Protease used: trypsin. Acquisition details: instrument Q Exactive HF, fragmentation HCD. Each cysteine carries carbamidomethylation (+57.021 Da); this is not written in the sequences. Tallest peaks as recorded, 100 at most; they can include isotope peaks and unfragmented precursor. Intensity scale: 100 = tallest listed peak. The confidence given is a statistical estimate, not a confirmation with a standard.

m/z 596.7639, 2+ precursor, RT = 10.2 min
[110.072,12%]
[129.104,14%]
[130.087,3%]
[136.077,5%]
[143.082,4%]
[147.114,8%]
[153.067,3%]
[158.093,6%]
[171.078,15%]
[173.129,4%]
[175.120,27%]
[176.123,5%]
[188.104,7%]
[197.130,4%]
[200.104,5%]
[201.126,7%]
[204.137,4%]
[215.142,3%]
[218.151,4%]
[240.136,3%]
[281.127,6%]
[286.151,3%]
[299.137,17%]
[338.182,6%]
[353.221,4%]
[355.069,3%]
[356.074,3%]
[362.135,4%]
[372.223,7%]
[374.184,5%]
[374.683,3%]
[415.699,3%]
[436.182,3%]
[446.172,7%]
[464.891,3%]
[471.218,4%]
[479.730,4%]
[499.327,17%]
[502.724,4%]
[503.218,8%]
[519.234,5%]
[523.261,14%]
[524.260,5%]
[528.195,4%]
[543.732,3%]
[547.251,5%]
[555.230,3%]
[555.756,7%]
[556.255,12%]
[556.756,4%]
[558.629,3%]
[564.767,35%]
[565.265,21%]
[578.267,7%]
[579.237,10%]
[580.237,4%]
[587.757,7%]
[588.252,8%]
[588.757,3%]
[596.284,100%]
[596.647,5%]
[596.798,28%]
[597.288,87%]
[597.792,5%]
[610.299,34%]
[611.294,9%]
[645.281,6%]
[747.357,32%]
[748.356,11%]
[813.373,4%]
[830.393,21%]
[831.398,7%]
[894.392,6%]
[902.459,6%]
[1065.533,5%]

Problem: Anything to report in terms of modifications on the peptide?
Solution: Yes (formylation on the N-terminus and oxidation on M4).

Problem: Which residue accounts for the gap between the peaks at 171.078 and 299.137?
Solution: Delta = 128.059; match: glutamine (Q) (residue mass 128.059).

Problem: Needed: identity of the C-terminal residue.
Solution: Arginine, written R.

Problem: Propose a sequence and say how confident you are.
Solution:
* [Formyl]-AAQM[Oxidation]HSGYQR (prob. 90%)

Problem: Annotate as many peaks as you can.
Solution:
y1 175.120
y4 523.261
y5 610.299
y6 747.357
y6^2 374.184
y7 894.392
y9^2 547.251
b2 171.078
b3 299.137
b4 446.172
y1-17 158.093
y2-17 286.151
y7-64 830.393
y8-18^2 502.724
y8-17^2 503.218
b2-18 153.067
b3-18 281.127
b5-64 519.234
a2 143.082
parent-64^2 564.767
parent-18^2 587.757
parent-17^2 588.252
int(AQ) 200.104
int(SGYQ) 436.182
imm H 110.072
imm Y 136.077
y1 13C 176.123
y6^2 13C 374.683
y4 13C 524.260
parent-64^2 13C 565.265
parent-17^2 13C 588.757
y6 13C 748.356
y7-64 13C 831.398

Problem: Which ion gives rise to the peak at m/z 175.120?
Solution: The signal at m/z 175.120 corresponds to y1, namely the last residue (R), charge 1+.

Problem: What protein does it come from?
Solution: RNA-binding protein 14 (RBM14, Q96PK6), residues 658 to 667.

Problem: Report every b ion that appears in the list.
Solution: b2, b3 and b4.

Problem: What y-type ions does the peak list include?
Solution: y1, y4, y5, y6, y7 and y9.